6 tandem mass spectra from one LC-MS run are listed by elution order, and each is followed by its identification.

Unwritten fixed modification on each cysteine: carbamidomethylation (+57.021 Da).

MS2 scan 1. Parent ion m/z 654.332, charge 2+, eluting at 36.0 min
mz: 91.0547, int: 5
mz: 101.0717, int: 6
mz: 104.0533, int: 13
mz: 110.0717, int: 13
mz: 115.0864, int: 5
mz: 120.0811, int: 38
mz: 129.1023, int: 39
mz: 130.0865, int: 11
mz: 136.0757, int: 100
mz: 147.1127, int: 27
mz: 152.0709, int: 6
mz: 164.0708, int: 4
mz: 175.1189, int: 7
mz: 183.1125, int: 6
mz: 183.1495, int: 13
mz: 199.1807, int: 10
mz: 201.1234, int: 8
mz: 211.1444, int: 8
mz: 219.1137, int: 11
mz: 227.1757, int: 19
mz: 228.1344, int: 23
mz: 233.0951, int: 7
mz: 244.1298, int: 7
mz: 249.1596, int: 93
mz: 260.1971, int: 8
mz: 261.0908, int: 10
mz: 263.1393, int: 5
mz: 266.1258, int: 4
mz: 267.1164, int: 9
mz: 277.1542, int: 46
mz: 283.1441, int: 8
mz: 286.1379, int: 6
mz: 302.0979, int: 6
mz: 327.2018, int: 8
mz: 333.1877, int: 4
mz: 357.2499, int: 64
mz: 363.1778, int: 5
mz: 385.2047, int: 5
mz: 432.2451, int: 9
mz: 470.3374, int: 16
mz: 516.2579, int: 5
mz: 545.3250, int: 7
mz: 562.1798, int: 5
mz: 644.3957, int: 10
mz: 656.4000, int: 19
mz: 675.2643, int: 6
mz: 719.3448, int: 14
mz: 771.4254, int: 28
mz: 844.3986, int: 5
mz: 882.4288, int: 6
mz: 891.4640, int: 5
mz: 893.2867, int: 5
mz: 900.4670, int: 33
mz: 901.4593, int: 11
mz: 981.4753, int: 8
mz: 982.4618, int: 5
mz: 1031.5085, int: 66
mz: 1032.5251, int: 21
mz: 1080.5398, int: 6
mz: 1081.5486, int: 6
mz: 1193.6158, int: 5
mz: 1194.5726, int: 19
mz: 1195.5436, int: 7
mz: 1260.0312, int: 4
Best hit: IYMEDGELPIK
Est. probability: 99%
Lower-ranked matches: none in contention
Peak assignments: 104.05 = immonium M; 129.10 = y(1)-H2O; 130.09 = y(1)-NH3; 136.08 = immonium Y; 147.11 = y(1); 183.15 = int. LP-CO; 211.14 = int. LP; 233.10 = int. ME-CO; 249.16 = a(2); 260.20 = y(2); 261.09 = int. ME; 277.15 = b(2); 302.10 = int. EDG; 357.25 = y(3); 470.34 = y(4); 516.26 = y(9)++; 656.40 = y(6); 771.43 = y(7); 900.47 = y(8); 1031.51 = y(9); 1194.57 = y(10)

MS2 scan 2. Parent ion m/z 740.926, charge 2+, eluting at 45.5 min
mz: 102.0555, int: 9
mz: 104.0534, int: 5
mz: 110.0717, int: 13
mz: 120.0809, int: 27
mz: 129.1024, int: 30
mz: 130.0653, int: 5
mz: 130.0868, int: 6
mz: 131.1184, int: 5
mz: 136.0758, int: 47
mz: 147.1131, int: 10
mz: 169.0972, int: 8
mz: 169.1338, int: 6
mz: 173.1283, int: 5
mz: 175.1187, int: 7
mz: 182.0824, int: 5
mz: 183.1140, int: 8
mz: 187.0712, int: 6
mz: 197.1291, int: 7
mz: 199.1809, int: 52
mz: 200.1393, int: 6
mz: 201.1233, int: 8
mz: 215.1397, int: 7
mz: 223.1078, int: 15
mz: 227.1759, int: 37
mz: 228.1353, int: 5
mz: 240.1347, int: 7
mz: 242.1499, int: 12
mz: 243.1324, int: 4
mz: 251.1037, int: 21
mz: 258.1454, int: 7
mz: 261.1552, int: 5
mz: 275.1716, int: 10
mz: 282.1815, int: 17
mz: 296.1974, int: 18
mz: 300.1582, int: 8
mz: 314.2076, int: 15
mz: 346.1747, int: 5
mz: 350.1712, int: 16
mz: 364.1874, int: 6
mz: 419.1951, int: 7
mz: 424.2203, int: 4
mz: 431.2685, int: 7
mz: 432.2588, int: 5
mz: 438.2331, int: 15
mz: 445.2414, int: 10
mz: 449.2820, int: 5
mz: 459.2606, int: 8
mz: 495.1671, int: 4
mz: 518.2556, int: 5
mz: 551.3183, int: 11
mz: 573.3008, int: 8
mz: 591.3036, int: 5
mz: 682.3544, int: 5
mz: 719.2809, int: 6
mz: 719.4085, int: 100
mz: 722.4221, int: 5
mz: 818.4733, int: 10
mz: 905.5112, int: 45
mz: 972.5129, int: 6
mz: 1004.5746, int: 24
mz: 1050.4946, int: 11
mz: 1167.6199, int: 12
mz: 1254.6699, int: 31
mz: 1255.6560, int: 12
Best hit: LLSYVSVPALYQK
Est. probability: 99%
Lower-ranked matches: none in contention
Peak assignments: 129.10 = y(1)-H2O; 130.09 = y(1)-NH3; 136.08 = immonium Y; 147.11 = y(1); 169.10 = int. PA; 169.13 = int. VP-CO; 173.13 = int. LS-CO; 183.11 = int. LS-H2O; 197.13 = int. VP; 199.18 = a(2); 201.12 = int. LS; 223.11 = int. SY-CO; 227.18 = b(2); 251.10 = int. SY; 258.15 = y(2)-NH3; 275.17 = y(2); 282.18 = int. PAL; 296.20 = b(3)-H2O; 314.21 = b(3); 346.17 = int. LSY-H2O; 350.17 = int. SYV; 364.19 = int. LSY; 438.23 = y(3); 445.24 = int. PALY; 459.26 = b(4)-H2O; 551.32 = y(4); 573.30 = int. PALYQ; 719.41 = y(6); 818.47 = y(7); 905.51 = y(8); 1004.57 = y(9); 1254.67 = y(11)

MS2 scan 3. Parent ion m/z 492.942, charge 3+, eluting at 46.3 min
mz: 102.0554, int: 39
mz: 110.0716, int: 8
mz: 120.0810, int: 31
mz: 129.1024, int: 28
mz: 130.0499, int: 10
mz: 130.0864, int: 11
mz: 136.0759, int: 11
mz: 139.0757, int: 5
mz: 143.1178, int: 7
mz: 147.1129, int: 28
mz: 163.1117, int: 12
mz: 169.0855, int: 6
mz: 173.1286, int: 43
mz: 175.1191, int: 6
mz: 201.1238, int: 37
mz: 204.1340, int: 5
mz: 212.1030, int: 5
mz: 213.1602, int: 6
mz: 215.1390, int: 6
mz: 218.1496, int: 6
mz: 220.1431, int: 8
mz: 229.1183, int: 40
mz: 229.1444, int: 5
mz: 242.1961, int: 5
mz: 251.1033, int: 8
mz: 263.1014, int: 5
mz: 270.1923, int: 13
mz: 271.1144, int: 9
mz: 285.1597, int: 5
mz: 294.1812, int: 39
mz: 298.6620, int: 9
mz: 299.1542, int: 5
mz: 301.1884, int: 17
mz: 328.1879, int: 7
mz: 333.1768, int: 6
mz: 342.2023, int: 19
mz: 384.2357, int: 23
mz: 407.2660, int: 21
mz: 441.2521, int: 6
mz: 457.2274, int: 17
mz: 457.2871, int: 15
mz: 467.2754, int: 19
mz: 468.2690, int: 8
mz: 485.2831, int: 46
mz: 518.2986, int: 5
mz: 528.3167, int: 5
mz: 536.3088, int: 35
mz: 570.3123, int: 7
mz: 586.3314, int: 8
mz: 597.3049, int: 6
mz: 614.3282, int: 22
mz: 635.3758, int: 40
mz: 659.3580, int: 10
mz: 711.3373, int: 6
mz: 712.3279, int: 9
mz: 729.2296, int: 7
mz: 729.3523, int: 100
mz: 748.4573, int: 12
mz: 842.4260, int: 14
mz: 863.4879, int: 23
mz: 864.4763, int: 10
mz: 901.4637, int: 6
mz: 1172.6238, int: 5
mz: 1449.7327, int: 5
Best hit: RLNTEDIVEIFK
Est. probability: 99%
Lower-ranked matches: none in contention
Peak assignments: 102.06 = immonium E; 120.08 = immonium F; 129.10 = y(1)-H2O; 130.09 = y(1)-NH3; 147.11 = y(1); 201.12 = int. DI-CO; 204.13 = y(3)++; 213.16 = int. IV; 229.12 = int. DI; 242.20 = a(2); 270.19 = b(2); 294.18 = y(2); 298.66 = b(5)-H2O++; 299.15 = b(5)-NH3++; 328.19 = int. DIV; 342.20 = int. IVE; 384.24 = b(3); 407.27 = y(3); 457.23 = int. EDIV; 457.29 = a(4); 467.28 = b(4)-H2O; 485.28 = b(4); 518.30 = y(4)-H2O; 536.31 = y(4); 586.33 = a(5); 597.30 = b(5)-NH3; 614.33 = b(5); 635.38 = y(5); 711.34 = b(6)-H2O; 712.33 = b(6)-NH3; 729.35 = b(6); 748.46 = y(6); 863.49 = y(7)

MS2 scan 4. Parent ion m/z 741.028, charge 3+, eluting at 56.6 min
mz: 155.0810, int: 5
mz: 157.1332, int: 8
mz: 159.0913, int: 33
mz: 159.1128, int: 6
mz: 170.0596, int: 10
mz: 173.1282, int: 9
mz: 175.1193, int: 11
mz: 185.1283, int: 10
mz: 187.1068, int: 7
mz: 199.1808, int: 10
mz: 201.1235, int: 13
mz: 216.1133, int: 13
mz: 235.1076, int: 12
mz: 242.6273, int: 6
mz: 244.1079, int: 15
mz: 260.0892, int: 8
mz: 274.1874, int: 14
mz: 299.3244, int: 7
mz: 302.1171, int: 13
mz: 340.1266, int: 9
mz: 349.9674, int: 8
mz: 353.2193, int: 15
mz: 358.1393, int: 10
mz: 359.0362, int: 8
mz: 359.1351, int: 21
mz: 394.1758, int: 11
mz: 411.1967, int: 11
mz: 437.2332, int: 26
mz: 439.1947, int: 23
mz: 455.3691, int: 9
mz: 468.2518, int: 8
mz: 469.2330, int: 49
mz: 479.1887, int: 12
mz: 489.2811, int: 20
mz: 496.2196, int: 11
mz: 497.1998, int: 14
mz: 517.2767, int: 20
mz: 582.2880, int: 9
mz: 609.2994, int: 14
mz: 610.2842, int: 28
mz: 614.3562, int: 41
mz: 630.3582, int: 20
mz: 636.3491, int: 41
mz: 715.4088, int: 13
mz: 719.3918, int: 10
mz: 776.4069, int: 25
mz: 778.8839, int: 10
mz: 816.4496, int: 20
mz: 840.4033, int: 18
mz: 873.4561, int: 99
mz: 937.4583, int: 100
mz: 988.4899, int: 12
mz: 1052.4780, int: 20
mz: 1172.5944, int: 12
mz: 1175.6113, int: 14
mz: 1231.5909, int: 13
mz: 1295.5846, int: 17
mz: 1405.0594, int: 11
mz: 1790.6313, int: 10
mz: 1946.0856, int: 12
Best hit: EGGNVGIISVGWDPGM(ox)FSLNR
Est. probability: 90%
Lower-ranked matches: none in contention
Peak assignments: 159.09 = immonium W; 175.12 = y(1); 302.12 = int. PGM(ox); 340.13 = b(4)-H2O; 358.14 = b(4); 359.14 = int. GWD; 437.23 = y(8)-CH4SO++; 439.19 = b(5)-H2O; 469.23 = y(8)++; 489.28 = y(4); 496.22 = b(6)-H2O; 497.20 = b(6)-NH3; 609.30 = b(7)-H2O; 610.28 = b(7)-NH3; 636.35 = y(5); 776.41 = y(7)-CH4SO; 840.40 = y(7); 873.46 = y(8)-CH4SO; 937.46 = y(8); 988.49 = y(9)-CH4SO; 1052.48 = y(9); 1231.59 = y(11)-CH4SO; 1295.58 = y(11)

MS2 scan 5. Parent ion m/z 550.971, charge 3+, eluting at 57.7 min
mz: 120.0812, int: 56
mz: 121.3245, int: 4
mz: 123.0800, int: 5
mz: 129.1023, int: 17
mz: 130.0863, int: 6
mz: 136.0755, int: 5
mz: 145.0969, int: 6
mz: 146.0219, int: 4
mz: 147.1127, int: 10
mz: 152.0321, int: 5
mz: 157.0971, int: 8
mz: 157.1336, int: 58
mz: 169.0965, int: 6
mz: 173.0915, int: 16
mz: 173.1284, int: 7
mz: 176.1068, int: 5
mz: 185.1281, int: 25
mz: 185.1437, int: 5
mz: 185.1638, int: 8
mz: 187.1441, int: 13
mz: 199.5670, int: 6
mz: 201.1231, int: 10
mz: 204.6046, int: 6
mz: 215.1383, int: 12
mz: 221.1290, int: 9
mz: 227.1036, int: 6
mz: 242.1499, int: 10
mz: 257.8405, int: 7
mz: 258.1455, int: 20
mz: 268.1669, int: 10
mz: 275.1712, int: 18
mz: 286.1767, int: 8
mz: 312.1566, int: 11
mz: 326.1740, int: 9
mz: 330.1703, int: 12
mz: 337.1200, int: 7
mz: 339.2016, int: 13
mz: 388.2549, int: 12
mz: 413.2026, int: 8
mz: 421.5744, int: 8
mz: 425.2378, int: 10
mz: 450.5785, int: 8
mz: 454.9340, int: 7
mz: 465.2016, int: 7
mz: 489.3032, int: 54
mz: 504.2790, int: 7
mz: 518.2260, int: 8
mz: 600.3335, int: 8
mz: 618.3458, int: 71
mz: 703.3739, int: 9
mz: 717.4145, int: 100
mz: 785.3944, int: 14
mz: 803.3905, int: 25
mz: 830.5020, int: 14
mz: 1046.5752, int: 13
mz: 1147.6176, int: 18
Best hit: ALTAFTDTIVETLQK
Est. probability: 99%
Lower-ranked matches: none in contention
Peak assignments: 120.08 = immonium F; 129.10 = y(1)-H2O; 130.09 = y(1)-NH3; 145.10 = int. TA-CO; 147.11 = y(1); 157.13 = a(2); 173.09 = int. TA; 185.13 = b(2); 187.14 = int. LT-CO; 215.14 = int. LT; 242.15 = int. LQ; 258.15 = y(2)-NH3; 268.17 = b(3)-H2O; 275.17 = y(2); 286.18 = b(3); 339.20 = b(4)-H2O; 388.25 = y(3); 465.20 = int. FTDT; 489.30 = y(4); 504.28 = b(5); 600.33 = y(5)-H2O; 618.35 = y(5); 717.41 = y(6); 803.39 = b(8)-H2O; 830.50 = y(7); 1046.58 = y(9); 1147.62 = y(10)

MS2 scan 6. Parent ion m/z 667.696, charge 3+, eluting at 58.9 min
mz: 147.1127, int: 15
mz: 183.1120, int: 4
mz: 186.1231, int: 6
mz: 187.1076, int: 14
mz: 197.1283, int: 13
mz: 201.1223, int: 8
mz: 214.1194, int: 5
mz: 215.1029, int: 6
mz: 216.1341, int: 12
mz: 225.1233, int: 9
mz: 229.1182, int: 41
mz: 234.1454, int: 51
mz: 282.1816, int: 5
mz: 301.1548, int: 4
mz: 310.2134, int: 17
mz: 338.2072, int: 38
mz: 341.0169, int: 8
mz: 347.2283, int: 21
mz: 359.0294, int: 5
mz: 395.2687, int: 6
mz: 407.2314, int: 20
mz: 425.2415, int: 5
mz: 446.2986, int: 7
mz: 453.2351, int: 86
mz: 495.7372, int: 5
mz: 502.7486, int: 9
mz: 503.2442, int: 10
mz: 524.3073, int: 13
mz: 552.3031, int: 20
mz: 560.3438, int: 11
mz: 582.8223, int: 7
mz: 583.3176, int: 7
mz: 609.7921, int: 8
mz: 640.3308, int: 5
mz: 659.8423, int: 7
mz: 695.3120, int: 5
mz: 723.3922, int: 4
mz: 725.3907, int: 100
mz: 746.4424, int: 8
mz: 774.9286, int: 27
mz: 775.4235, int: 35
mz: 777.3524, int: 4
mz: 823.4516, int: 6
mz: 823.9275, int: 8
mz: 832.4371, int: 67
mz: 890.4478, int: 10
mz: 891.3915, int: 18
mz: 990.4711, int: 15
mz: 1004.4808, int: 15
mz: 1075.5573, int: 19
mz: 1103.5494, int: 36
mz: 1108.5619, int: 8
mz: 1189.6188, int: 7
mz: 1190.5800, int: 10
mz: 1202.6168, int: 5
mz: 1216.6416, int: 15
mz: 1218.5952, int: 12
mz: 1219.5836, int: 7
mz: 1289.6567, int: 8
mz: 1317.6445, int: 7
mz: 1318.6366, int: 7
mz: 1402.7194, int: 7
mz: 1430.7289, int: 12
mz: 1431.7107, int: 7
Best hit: (pyro)-QLIDVIGDRDFSVNVISK
Est. probability: 99%
Lower-ranked matches: none in contention
Peak assignments: 147.11 = y(1); 183.11 = int. IS-H2O; 186.12 = int. VN-CO; 187.11 = int. SV; 197.13 = a(2); 201.12 = int. IS; 214.12 = int. VN; 215.10 = int. DV; 216.13 = y(2)-H2O; 225.12 = b(2); 229.12 = int. ID; 234.15 = y(2); 310.21 = a(3); 338.21 = b(3); 347.23 = y(3); 425.24 = a(4); 446.30 = y(4); 453.24 = b(4); 524.31 = a(5); 552.30 = b(5); 560.34 = y(5); 582.82 = y(10)++; 640.33 = y(11)++; 659.84 = y(12)-H2O++; 725.39 = y(13)++; 746.44 = y(7); 774.93 = y(14)++; 775.42 = y(14)++ isotope; 823.93 = y(15)-NH3++; 832.44 = y(15)++; 1108.56 = b(10)

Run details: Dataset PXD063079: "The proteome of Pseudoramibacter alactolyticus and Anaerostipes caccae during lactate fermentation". The study's record names Anaerostipes caccae and Pseudoramibacter alactolyticus. Proteomics of the chain-elongating bacteria Pseudoramibacter alactolyticus and Anaerostipes caccae grown on lactate with added acetate. For P. alactolyticus, the effect of leaving out acetate on the soluble proteome was also tested by comparing cultures grown on lactate with and without acetate. Recorded for this sample: material: cells; time: mid-exponential phase. Proteins were digested with trypsin. The mass spectrometer used was Q Exactive, with HCD as the fragmentation method.